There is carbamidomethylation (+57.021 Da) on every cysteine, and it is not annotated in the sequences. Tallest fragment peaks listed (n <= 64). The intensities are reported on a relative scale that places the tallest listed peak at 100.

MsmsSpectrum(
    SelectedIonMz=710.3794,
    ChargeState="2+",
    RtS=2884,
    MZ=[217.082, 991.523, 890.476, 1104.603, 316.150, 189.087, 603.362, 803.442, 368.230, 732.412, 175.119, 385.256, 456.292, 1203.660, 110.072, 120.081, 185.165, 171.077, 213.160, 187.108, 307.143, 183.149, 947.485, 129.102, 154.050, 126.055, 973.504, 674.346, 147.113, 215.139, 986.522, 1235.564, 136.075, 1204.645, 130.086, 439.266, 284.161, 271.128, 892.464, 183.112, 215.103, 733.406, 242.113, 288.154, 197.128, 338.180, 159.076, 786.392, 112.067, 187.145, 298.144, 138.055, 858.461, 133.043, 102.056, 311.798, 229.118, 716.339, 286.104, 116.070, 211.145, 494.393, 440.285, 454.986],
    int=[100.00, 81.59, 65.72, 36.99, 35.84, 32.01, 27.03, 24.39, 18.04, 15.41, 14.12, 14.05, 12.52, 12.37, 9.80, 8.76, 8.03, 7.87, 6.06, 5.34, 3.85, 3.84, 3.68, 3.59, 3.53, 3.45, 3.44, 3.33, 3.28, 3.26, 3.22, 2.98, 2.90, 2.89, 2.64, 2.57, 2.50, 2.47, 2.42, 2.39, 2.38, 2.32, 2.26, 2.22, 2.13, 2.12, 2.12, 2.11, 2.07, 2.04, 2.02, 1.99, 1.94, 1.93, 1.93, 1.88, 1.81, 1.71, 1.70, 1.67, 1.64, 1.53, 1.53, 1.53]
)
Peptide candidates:
- SEVLTSAEFAPIR (firm)
Modifications: none; Elemental formula: C63H102N16O21; Theoretical neutral mass: 1418.7405 Da; Mass error: +2.6 ppm; Matched intensity: 82%; Cleavages seen: 10 of 12; From protein: Sigma factor regulatory protein (TPE_0741, S5ZKZ1)
Explained peaks: 102.056 -> imm(E); 120.081 -> imm(F); 159.076 -> internal-SA; 175.119 -> y1; 183.149 -> internal-PI-CO; 185.165 -> internal-VL-CO; 187.145 -> internal-LT-CO; 189.087 -> a2; 197.128 -> internal-LT-H2O; 211.145 -> internal-PI; 213.160 -> internal-VL; 215.139 -> internal-LT; 217.082 -> b2; 229.118 -> internal-EV; 288.154 -> a3; 316.150 -> b3; 368.230 -> y3-NH3; 385.256 -> y3; 439.266 -> y4-NH3; 456.292 -> y4; 603.362 -> y5; 732.412 -> y6; 803.442 -> y7; 890.476 -> y8; 973.504 -> y9-H2O; 991.523 -> y9; 1104.603 -> y10

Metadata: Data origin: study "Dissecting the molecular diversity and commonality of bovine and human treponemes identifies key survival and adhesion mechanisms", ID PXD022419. Recorded for this sample: organism: Treponema pedis; material: cell pellet. Peptides were produced with trypsin as the protease. Instrument: Q Exactive.